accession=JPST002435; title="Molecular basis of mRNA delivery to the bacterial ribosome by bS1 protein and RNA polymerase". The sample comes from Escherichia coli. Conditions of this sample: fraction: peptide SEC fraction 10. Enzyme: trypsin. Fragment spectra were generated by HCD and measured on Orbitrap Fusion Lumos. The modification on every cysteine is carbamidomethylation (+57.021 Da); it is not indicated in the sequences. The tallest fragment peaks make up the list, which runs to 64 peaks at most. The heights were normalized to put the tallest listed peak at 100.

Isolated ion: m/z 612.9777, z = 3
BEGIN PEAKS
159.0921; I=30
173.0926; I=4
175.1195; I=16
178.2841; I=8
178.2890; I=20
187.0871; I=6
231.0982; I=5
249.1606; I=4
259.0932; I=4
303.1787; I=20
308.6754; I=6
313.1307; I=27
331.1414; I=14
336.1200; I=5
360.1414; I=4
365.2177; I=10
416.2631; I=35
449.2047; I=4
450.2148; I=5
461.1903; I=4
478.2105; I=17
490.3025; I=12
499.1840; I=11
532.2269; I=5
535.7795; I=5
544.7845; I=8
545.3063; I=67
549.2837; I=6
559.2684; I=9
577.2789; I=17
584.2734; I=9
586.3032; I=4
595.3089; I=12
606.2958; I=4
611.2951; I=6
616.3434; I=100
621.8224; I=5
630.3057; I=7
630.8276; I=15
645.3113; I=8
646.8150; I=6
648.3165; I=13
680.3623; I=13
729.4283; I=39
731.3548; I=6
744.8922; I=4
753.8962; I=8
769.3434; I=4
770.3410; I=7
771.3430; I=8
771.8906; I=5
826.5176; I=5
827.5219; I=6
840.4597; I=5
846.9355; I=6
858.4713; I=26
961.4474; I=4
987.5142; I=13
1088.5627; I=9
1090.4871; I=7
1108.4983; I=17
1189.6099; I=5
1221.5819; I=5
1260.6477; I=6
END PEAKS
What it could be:
1. GSWFVATTEELAELQR, 99%
Chemical formula: C82H125N21O27
Calculated mass: 1835.9054 Da
Explained intensity: 82%
Backbone bonds with an ion: 14 of 15
Protein match: tRNA pseudouridine synthase D (truD, Q57261)
Location: 231-246
Species: Escherichia coli
Order not shown by the fragments: G1-S2
Marked peaks:
159.0921	imm W
173.0926	internal AT
175.1195	y1
231.0982	internal TE
259.0932	internal EE
303.1787	y2
308.6754	y5^2
313.1307	b3-H2O
331.1414	b3
360.1414	internal TEE
365.2177	y6^2
416.2631	y3
450.2148	a4
461.1903	internal TTEE
478.2105	b4
535.7795	y9-H2O^2
544.7845	y9^2
545.3063	y4
549.2837	a5
559.2684	b5-H2O
577.2789	b5
586.3032	y10-H2O^2
595.3089	y10^2
616.3434	y5
621.8224	y11-H2O^2
630.3057	b6-H2O
630.8276	y11^2
648.3165	b6
680.3623	y12^2
729.4283	y6
731.3548	b7-H2O
744.8922	y13-H2O^2
753.8962	y13^2
840.4597	y7-H2O
846.9355	y14^2
858.4713	y7
961.4474	b9-H2O
987.5142	y8
1088.5627	y9
1090.4871	b10-H2O
1108.4983	b10
1189.6099	y10
1221.5819	b11
1260.6477	y11